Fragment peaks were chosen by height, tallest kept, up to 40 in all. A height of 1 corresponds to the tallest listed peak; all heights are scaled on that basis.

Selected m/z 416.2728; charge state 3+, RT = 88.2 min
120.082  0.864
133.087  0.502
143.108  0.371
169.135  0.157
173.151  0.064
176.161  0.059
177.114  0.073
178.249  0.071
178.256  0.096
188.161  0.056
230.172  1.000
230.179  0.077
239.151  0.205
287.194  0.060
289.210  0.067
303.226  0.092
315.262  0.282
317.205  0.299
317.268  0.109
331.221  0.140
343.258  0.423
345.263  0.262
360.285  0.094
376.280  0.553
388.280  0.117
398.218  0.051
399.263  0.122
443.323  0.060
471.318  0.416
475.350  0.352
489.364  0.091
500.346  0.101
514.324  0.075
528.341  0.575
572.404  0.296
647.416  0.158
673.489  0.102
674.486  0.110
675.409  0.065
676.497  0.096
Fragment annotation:
imm F: 120.08
cleaved tag: 230.17
a1: 315.26
b1: 343.26
y1: 376.28
a2: 443.32
b2: 471.32
y2: 475.35
a3: 500.35
b3: 528.34
y3: 572.40
a4: 647.42
b4: 675.41
Peptide candidates:
- (tmt)-LQGFPVK(tmt): 99%
Modified residues: a TMT 6/10/11-plex tag on the N-terminus and a TMT 6/10/11-plex tag on K7; Calculated mass: 1245.7851 Da; Matched intensity: 59%; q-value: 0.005; From protein: Dihydroorotase (pyrC, B8FT12); Residues: 417-423; Organism: Desulfitobacterium hafniense; Order not fixed by the main ion series: none

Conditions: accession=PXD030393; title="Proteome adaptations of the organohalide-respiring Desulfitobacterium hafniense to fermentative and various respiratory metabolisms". The sample was prepared from Desulfitobacterium hafniense DCB-2. Sample conditions: strain: DCB-2; material: cells; extract: OFF-Gel peptide fraction; fraction: 12. Digestion: trypsin. MS instrument: Orbitrap Fusion Lumos | fragmentation: HCD.